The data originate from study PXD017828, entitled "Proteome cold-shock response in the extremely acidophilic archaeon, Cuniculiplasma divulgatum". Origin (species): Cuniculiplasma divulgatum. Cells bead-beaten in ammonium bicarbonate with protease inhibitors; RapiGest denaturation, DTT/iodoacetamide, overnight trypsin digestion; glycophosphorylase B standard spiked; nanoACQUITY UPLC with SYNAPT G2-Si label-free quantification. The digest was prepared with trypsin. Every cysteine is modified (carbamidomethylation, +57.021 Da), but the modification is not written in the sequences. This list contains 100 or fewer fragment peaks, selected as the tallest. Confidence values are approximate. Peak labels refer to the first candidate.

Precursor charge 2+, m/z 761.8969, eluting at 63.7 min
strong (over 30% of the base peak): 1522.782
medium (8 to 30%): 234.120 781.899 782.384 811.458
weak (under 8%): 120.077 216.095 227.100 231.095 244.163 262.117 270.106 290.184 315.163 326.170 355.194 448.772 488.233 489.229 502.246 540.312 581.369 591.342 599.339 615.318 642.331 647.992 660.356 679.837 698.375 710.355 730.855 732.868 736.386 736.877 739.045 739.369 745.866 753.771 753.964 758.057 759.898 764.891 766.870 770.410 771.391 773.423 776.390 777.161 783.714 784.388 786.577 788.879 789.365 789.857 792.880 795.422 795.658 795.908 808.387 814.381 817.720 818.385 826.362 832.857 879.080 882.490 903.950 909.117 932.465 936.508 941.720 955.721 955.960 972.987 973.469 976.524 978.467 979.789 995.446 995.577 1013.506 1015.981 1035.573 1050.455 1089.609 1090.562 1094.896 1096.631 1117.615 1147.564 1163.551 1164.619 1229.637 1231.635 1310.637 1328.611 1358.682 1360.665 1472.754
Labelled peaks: {"y_2+": 244.163, "y_6+": 660.356, "y_8+": 936.508, "y_9+": 1035.573, "y_10+": 1164.619, "b_2+": 262.117, "y_3-H2O+": 355.194, "b_8-H2O+": 932.465, "b_12-H2O+": 1358.682, "a_2+": 234.120, "parent+": 1522.782}
Putative peptide: NFPEVYISSIEPK
How sure: 90%
Modified residues: none
Precursor error: +5.1 ppm
Backbone bonds with an ion: 6 of 12
Order not shown by the fragments: N1-F2, Y6-I7, S8-E11, P12-K13